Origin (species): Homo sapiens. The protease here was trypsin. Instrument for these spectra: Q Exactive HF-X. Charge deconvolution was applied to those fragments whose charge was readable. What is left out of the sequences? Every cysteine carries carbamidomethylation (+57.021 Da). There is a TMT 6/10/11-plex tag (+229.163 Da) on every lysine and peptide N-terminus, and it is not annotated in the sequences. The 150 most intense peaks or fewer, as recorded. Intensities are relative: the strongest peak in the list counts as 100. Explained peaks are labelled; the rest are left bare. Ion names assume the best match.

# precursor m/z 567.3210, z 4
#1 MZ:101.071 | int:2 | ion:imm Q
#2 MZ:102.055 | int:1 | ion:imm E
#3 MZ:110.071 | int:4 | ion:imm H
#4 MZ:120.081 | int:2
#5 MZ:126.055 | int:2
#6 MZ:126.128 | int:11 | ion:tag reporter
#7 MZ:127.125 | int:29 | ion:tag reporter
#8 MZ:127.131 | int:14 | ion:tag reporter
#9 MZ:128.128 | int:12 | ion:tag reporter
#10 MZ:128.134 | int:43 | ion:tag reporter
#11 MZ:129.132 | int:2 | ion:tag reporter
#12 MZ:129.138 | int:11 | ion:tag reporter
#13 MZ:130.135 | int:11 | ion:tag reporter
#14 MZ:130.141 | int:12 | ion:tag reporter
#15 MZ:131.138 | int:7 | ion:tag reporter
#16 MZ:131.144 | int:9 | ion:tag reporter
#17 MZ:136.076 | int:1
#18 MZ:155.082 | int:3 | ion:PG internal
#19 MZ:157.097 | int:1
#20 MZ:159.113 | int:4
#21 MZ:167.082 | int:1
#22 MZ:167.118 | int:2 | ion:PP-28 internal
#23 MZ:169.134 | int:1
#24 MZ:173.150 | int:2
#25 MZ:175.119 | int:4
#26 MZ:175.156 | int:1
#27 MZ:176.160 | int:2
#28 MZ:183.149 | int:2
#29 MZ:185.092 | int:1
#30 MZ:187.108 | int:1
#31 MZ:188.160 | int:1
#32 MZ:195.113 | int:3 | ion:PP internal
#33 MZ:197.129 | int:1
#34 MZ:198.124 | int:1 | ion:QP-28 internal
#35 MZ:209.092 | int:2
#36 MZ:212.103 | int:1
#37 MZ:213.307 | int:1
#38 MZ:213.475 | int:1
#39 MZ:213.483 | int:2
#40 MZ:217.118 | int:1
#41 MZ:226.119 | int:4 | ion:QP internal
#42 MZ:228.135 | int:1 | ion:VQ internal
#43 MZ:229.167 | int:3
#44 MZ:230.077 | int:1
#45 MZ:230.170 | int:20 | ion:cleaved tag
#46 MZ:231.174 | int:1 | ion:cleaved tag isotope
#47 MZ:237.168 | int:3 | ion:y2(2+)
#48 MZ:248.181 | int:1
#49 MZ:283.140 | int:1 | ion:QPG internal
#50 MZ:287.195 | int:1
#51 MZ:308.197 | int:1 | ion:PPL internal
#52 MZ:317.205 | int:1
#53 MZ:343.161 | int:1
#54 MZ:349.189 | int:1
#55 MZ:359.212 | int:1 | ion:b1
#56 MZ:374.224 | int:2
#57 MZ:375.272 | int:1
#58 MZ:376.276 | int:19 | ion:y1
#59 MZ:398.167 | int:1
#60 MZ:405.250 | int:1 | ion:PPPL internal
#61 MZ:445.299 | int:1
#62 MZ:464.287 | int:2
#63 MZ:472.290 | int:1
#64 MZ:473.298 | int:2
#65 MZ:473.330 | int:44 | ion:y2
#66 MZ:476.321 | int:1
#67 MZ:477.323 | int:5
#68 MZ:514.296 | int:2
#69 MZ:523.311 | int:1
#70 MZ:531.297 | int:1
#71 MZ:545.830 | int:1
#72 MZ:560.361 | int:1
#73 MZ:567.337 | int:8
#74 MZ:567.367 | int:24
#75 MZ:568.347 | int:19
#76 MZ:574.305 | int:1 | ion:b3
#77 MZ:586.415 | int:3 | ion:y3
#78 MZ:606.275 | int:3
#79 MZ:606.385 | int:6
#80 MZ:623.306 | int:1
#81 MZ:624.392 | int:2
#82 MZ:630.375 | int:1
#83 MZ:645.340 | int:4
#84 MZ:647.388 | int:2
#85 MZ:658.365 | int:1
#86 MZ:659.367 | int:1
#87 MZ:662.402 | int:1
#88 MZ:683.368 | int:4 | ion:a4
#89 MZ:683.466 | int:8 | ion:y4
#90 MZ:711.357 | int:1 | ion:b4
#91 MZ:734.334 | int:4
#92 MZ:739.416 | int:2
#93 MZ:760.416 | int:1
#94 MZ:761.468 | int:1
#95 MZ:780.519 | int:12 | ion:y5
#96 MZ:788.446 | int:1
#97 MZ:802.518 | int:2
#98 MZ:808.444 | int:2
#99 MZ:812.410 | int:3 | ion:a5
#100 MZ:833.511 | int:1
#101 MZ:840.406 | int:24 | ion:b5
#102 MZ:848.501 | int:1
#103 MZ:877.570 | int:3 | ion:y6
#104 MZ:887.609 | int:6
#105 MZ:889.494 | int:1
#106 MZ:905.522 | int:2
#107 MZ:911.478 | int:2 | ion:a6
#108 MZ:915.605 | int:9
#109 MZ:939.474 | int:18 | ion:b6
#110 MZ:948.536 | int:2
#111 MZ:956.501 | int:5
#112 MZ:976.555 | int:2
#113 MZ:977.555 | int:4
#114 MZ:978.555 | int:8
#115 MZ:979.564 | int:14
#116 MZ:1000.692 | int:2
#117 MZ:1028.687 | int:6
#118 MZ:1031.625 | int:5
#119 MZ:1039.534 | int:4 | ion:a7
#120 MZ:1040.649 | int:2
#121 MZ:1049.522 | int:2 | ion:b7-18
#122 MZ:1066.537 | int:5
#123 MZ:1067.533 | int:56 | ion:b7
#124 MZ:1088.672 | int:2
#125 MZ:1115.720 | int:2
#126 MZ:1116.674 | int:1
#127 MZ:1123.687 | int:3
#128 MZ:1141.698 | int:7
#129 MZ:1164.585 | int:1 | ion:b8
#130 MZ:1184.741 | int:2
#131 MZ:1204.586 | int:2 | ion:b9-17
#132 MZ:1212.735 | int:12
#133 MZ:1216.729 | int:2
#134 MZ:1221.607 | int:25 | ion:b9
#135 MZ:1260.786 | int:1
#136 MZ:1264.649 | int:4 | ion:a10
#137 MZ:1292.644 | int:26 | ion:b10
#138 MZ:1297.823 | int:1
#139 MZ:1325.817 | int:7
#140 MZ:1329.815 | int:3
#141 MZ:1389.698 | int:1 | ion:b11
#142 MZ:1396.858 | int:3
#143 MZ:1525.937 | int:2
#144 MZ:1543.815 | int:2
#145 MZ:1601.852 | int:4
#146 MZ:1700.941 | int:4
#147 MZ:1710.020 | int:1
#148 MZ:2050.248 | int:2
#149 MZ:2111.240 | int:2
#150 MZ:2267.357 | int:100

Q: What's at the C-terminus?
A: The residue is lysine (K).

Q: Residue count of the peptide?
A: The peptide is 17 residues long.

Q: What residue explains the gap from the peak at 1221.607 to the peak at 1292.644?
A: The gap equals 71.037 and corresponds to alanine (A), which has a residue mass of 71.037.

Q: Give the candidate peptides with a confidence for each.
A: EQSHEVQPGAPPPPLPK - 0.99

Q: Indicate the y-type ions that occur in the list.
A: y1, y2, y3, y4, y5 and y6.